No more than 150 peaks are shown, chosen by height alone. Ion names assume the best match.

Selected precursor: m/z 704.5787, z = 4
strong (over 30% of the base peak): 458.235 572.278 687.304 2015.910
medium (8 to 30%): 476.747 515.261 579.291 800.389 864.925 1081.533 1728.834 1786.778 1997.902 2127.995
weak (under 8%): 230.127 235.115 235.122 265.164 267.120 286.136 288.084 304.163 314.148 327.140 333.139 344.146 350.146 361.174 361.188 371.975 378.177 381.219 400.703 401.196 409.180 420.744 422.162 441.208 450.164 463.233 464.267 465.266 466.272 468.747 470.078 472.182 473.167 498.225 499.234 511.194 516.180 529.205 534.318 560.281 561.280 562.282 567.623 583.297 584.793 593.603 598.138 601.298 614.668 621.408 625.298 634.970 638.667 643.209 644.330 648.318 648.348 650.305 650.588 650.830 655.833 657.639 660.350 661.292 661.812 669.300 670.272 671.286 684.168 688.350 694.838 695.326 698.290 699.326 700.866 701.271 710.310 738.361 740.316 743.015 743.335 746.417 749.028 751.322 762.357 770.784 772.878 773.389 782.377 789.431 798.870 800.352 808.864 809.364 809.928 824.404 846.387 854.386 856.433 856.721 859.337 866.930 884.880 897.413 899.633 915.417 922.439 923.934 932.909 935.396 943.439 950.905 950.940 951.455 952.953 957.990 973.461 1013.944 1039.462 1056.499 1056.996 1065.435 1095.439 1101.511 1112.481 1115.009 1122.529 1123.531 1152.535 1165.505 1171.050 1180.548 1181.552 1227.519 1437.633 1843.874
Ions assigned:
mz,ion
304.163,y2 +ER
361.188,y3 +G
458.235,y4 +P
515.261,y5 +G
572.278,y6 +G
687.304,y7 +D
800.389,y8 +L
400.703,y8++
915.417,y9 +D
1013.944,y19++
464.267,b4
579.291,b5 +D
789.431,b7 +PL
476.747,b8++ +Y
1081.533,b9 +E
1728.834,b15
864.925,b15++
1843.874,b16 +D
922.439,b16++
950.940,b17++ +G
2015.910,b18 +D
1122.529,b20++ +LD
441.208,y4-NH3
498.225,y5-NH3
669.300,y7-H2O
670.272,y7-NH3
782.377,y8-H2O
897.413,y9-H2O
1997.902,b18-H2O
1056.499,b19-NH3++
288.084,internal DGD
344.146,internal DLD
350.146,internal PHD
463.233,internal HDPL
560.281,internal PHDPL
561.280,internal PHDPL 13C
1056.996,b19-NH3++ 13C
Possible sequences:
1. TKPHDPLYEPHLDGQDGDLDGGPGER - confident
Chemical formula: C120H179N35O44 | Monoisotopic mass: 2814.2845 Da | Precursor mass error: +0.4 ppm | Share of listed intensity explained: 64% | Cleavages seen: 15 of 25 | Protein match: Pseudouridine synthase (CCNA_00230, A0A0H3C6A3) | Protein positions: 2-27 | Taxon: Caulobacter vibrioides | Precursor neutral mass: 2814.286 Da

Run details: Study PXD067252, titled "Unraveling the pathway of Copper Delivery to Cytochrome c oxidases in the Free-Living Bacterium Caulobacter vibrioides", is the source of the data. The sample was prepared from Caulobacter vibrioides NA1000. Experimental condition: strain: NA1000; material: whole cells. Digestion enzyme: trypsin. The mass spectrometer used for acquisition was timsTOF Pro.